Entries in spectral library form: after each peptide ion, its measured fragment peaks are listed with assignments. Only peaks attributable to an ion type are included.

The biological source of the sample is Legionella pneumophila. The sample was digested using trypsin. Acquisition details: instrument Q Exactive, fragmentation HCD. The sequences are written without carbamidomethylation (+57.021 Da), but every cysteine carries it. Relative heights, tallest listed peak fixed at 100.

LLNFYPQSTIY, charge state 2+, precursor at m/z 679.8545
101.071	16	immonium Q
120.081	29	immonium F
136.076	90	immonium Y
182.081	100	y1
199.181	70	a2
227.175	45	b2
277.155	8	y2-H2O
295.140	34	internal-PQS-H2O
295.165	32	y2
313.151	33	internal-PQS
341.218	41	b3
375.203	16	internal-LNF
414.198	22	internal-PQST
425.182	38	internal-NFY
460.292	21	a4
488.287	24	b4
527.283	16	internal-PQSTI
538.266	31	internal-LNFY
623.356	24	a5
634.324	18	b5-NH3
651.351	48	b5
708.356	26	y6
748.403	8	b6
P(correct): 99%

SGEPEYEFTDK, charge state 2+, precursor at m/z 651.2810
102.055	67	immonium E
117.066	17	a2
120.081	9	immonium F
129.102	14	y1-H2O
130.086	9	y1-NH3
136.076	8	immonium Y
145.061	65	b2
147.113	19	y1
187.071	15	internal-GE
199.108	31	internal-EP-CO
209.092	9	internal-EP-H2O
227.103	50	internal-EP
246.109	6	a3
256.093	8	b3-H2O
262.140	9	y2
274.103	32	b3
293.113	4	internal-EY
363.187	21	y3
390.166	6	internal-PEY
510.256	28	y4
514.732	81	y8++
519.209	10	internal-EPEY
621.288	4	y5-H2O
639.298	19	y5
666.278	8	internal-PEYEF
802.362	60	y6
913.394	3	y7-H2O
931.405	32	y7
1010.449	3	y8-H2O
1028.458	100	y8
P(correct): 99%

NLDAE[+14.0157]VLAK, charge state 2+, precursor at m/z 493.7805
129.102	12	y1-H2O
130.086	7	y1-NH3
147.113	18	y1
157.134	6	internal-LA-CO
185.129	7	internal-LA
200.139	100	a2
201.124	7	y2-NH3
211.108	7	b2-NH3
215.103	4	internal-AE[+14.0157]
218.150	13	y2
228.134	19	b2
229.118	3	internal-LD
314.171	5	internal-AE[+14.0157]V
330.130	22	internal-DAE[+14.0157]
331.234	18	y3
343.161	4	b3
429.198	18	internal-DAE[+14.0157]V
430.303	11	y4
573.361	7	y5
644.398	18	y6
759.425	51	y7
872.513	2	y8
P(correct): 90%

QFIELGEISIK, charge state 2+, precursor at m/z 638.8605
101.072	11	a1
102.056	24	immonium E
120.081	79	immonium F
129.103	34	y1-H2O
130.087	10	y1-NH3
147.113	57	y1
173.129	24	internal-IS-CO
201.124	29	internal-IS
215.139	33	internal-IE-CO
225.123	10	internal-IE-H2O
243.134	49	internal-IE
248.139	79	a2
258.124	53	b2-H2O
259.108	8	b2-NH3
260.197	8	y2
276.134	40	b2
300.155	23	internal-ELG
347.229	61	y3
371.208	13	b3-H2O
372.192	32	b3-NH3
389.219	11	b3
460.314	26	y4
501.234	13	b4-NH3
629.856	77	prec-H2O++
646.378	100	y6
759.461	81	y7
799.396	18	b7-H2O
870.493	21	y8-H2O
888.506	82	y8
999.515	8	b9-H2O
1001.587	66	y9
P(correct): 99%

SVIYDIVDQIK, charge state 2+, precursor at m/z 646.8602
101.071	7	immonium Q
129.102	9	y1-H2O
130.087	6	y1-NH3
136.076	32	immonium Y
147.113	11	y1
159.113	100	a2
185.165	5	internal-VI-CO
187.108	93	b2
201.124	6	internal-DI-CO
213.160	5	internal-VI
229.118	6	internal-DI
244.093	6	internal-DQ
249.160	31	internal-IY-CO
260.197	6	y2
277.155	10	internal-IY
279.098	5	internal-YD
300.192	25	b3
328.186	5	internal-DIV
343.161	10	internal-VDQ
357.177	4	internal-DQI
370.245	6	y3-H2O
371.229	9	y3-NH3
388.255	13	y3
392.181	25	internal-IYD
456.245	5	internal-IVDQ
491.250	5	internal-VIYD
503.283	25	y4
602.351	26	y5
715.436	28	y6
830.462	65	y7
993.526	78	y8
1106.609	27	y9
P(correct): 99%